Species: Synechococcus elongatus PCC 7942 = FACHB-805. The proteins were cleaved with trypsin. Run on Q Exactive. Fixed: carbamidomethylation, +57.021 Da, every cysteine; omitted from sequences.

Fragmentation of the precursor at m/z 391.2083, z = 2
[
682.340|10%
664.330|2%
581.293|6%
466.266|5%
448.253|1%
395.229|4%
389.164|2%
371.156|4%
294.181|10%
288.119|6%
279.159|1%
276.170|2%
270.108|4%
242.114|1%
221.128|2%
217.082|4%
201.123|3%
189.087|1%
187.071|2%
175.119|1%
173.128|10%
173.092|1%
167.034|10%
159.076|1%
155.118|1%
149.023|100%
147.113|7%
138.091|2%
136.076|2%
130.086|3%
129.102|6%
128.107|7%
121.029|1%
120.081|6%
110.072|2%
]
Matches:
- VTDATFK: 0.99
Mods: none; Molecular formula: C35H56N8O12; Calculated monoisotopic mass: 780.4018 Da; Precursor error: +0.4 ppm; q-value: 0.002; Protein match: Thioredoxin 1 (trxA, P12243)
Fragment matches:
ion	m/z
y1	147.113
y2	294.181
y3	395.229
y4	466.266
y5	581.293
y6	682.340
b2	201.123
y1-H2O	129.102
y1-NH3	130.086
y2-H2O	276.170
y4-H2O	448.253
y6-H2O	664.330
a2	173.128
internal TDA-H2O	270.108
internal TDA	288.119
internal TDAT	389.164
imm F	120.081